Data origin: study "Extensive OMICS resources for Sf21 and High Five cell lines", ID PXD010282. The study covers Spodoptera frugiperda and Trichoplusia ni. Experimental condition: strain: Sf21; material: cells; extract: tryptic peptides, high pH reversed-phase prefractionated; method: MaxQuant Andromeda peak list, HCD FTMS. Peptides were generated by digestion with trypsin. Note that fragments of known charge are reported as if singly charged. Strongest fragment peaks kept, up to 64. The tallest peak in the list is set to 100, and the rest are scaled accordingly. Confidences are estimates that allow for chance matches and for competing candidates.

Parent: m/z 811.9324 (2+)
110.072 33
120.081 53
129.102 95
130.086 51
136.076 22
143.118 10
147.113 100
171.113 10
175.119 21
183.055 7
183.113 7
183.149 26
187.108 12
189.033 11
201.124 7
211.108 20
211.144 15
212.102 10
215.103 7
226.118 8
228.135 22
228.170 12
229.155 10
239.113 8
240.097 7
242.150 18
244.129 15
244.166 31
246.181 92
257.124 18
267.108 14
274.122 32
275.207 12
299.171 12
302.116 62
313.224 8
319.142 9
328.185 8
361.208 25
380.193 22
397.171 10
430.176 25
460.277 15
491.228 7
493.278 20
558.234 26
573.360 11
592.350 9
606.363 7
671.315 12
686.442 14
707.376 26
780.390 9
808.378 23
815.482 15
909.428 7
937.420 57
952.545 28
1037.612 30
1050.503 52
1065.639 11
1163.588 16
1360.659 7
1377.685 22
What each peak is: 147.113 y1 | 246.181 y2 | 361.208 y3 | 460.277 y4 | 573.360 y5 | 686.442 y6 | 815.482 y7 | 952.545 y8 | 1065.639 y9 | 189.033 b1 | 302.116 b2 | 430.176 b3 | 558.234 b4 | 671.315 b5 | 808.378 b6 | 937.420 b7 | 1050.503 b8 | 1163.588 b9 | 1377.685 b11 | 129.102 y1-H2O | 130.086 y1-NH3 | 228.170 y2-H2O | 229.155 y2-NH3 | 1360.659 b11-NH3 | 274.122 a2 | 909.428 a7 | 187.108 internal-VD-CO | 215.103 internal-VD | 239.113 internal-HE-CO | 242.150 internal-IQ | 257.124 internal-QQ | 267.108 internal-HE | 328.185 internal-LVD | 380.193 internal-LHE | 493.278 internal-LHEL | 110.072 immonium H
Rank 1: [Formyl]-C[Carbamidomethyl]IQQLHELLVDVK
Probability: 90%
Chemical formula: C71H119N19O22S | Theoretical neutral mass: 1621.8498 Da | Precursor error: +0.3 ppm | Bonds covered: 12 of 12 | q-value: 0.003 | Measured neutral mass: 1621.850 Da